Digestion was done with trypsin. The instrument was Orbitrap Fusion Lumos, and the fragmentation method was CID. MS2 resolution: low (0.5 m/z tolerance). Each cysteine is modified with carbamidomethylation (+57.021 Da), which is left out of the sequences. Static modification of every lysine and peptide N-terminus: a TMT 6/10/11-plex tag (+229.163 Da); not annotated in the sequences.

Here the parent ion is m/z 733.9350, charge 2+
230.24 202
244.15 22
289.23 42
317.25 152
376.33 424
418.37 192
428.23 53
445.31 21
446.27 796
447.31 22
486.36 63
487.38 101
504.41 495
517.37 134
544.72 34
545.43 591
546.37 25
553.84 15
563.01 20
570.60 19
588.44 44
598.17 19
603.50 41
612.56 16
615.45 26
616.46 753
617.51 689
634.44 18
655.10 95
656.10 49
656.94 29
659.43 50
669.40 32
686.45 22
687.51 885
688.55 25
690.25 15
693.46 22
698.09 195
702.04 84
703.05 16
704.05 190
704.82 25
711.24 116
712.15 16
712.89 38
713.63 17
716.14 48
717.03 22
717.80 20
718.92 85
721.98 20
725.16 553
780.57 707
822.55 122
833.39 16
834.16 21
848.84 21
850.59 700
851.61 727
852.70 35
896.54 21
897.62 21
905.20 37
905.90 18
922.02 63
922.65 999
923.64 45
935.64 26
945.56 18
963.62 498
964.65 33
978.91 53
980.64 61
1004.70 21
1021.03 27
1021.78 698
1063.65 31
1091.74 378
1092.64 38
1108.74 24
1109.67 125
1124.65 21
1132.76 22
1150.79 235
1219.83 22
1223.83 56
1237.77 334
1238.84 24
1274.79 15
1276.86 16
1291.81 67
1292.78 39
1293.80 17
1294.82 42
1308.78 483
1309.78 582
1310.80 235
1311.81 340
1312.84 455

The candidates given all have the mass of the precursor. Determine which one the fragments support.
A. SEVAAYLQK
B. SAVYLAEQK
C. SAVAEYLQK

A, namely SEVAAYLQK. The counts of b and y ions that match are 16 for A, 10 for B and 12 for C.

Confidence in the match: 99%
Peak annotations: 289.23: a1 | 317.25: b1 | 376.33: y1 | 418.37: a2 | 428.23: b2-H2O | 446.27: b2 | 447.31: b2 iso1 | 486.36: y2-H2O | 487.38: y2-NH3 | 504.41: y2 | 517.37: a3 | 545.43: b3 | 546.37: b3 iso1 | 588.44: a4 | 616.46: b4 | 617.51: y3 | 659.43: a5 | 669.40: b5-H2O | 687.51: b5 | 688.55: b5 iso1 | 725.16: prec-H2O^2+ | 780.57: y4 | 822.55: a6 | 850.59: b6 | 851.61: y5 | 852.70: y5 iso1 | 922.65: y6 | 923.64: y6 iso1 | 935.64: a7 | 963.62: b7 | 964.65: b7 iso1 | 1004.70: y7-NH3 | 1021.78: y7 | 1063.65: a8 | 1091.74: b8 | 1092.64: b8 iso1 | 1132.76: y8-H2O | 1150.79: y8